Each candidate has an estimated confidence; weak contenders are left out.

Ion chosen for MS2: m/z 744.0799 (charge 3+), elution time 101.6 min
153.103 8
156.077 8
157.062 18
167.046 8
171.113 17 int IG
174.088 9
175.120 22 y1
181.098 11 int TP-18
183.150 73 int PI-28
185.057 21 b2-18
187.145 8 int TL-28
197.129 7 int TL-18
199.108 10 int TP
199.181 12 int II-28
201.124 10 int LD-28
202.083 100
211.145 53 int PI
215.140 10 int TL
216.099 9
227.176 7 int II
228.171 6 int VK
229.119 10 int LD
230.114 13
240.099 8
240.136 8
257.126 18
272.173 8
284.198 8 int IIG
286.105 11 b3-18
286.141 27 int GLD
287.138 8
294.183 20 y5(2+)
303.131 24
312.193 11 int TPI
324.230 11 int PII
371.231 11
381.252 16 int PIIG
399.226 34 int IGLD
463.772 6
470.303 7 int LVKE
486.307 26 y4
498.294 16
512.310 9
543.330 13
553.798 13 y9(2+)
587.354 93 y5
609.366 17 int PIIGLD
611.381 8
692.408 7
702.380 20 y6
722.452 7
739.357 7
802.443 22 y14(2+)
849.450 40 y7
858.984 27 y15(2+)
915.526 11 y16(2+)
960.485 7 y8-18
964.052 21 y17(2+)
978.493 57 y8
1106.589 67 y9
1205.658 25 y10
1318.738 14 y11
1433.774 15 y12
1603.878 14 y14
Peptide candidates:
* SDTPIIGLDLVKEFDTPTLR	good, 90%
Monoisotopic mass: 2229.1893 Da | Mass error: +12.8 ppm | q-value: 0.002 | Protein: Heme transporter CcmC (BIY37_13105, A0A1V6LWN1) | Residues: 269-288 | Organism: Candidatus Brocadia | Stretches of unproven order: S1-T3, G7-L8, P17-L19

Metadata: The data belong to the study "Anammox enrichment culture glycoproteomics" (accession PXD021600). Species listed for the study: Candidatus Kuenenia stuttgartensis and Candidatus Brocadia sapporoensis. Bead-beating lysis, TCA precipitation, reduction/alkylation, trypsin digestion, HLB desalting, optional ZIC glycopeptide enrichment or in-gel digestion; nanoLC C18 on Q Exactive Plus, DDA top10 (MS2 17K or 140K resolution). Peptides were produced with trypsin as the protease. For these spectra the fragmentation method was HCD.